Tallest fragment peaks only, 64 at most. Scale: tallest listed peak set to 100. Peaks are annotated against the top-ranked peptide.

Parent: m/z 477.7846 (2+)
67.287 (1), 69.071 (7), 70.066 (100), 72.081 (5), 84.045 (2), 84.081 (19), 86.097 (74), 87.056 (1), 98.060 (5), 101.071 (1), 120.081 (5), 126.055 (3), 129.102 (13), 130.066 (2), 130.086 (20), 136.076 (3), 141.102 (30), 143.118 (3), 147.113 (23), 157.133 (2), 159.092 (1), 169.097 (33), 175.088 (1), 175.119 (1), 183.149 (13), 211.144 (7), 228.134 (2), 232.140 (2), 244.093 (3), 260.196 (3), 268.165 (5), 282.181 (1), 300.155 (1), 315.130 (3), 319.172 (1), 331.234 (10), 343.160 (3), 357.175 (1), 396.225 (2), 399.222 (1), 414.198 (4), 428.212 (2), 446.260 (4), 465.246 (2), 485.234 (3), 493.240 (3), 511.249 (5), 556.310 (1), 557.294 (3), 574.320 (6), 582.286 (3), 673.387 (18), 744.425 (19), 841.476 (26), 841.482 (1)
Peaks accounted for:
147.113  y1+
260.196  y2+
331.234  y3+
446.260  y4+
574.320  y5+
673.387  y6+
744.425  y7+
841.476  y8+
211.144  b2+
282.181  b3+
129.102  y1-H2O+
130.086  y1-NH3+
556.310  y5-H2O+
557.294  y5-NH3+
183.149  a2+
141.102  internal-PA-CO
169.097  internal-PA
228.134  internal-VQ
244.093  internal-QD
268.165  internal-PAV
300.155  internal-DAI
315.130  internal-QDA
343.160  internal-VQD
396.225  internal-PAVQ
414.198  internal-AVQD
428.212  internal-QDAI
511.249  internal-PAVQD
582.286  internal-PAVQDA
70.066  imm. P
72.081  imm. V
84.045  imm. Q-NH3
84.081  imm. K-NH3
86.097  imm. L/I
101.071  imm. Q
Sequence: IPAVQDAIK (prob. 0.99)
Modified residues: none
Molecular formula: C43H75N11O13
Theoretical neutral mass: 953.5546 Da
Matched intensity: 90%
From protein: Chaperone protein DnaK (dnaK, P05646)
Taxon: Priestia megaterium
Neutral mass: 953.555 Da
Residues the ladder does not order: none

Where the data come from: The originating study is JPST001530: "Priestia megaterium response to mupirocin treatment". Sampled organism(s): Priestia megaterium NBRC 15308 = ATCC 14581. Conditions of this sample: strain: NBRC 15308 (ATCC 14581). Protease used: trypsin. Note that the instrument was Q Exactive.